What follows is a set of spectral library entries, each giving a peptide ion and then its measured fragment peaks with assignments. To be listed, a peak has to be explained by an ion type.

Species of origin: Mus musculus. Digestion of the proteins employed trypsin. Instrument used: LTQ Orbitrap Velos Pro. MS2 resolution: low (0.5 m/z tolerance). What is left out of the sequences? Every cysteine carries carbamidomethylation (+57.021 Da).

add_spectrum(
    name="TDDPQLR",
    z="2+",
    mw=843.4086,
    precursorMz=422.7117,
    mzs=np.array([175.03,188.99,216.99,288.17,314.62,332.05,413.82,416.18,513.27,514.28,628.31,629.29,652.25,670.31,743.27]),
    intensities=np.array([73,96,389,63,118,426,781,45,567,159,999,262,20,65,41]),
    ion=["y1","a2","b2","y2","y5^2","b3","prec-18^2","y3","y4","y4+i","y5","y5+i","b6-18","b6","y6"]
)
Probability: 0.98

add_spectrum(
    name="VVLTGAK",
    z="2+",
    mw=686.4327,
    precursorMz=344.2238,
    mzs=np.array([171.08,199.07,275.09,312.15,335.16,376.20,489.24,490.13,588.32]),
    intensities=np.array([309,347,12,29,56,51,999,73,59]),
    ion=["a2","b2","y3","b3","prec-18^2","y4","y5","y5+i","y6"]
)
Probability: 0.98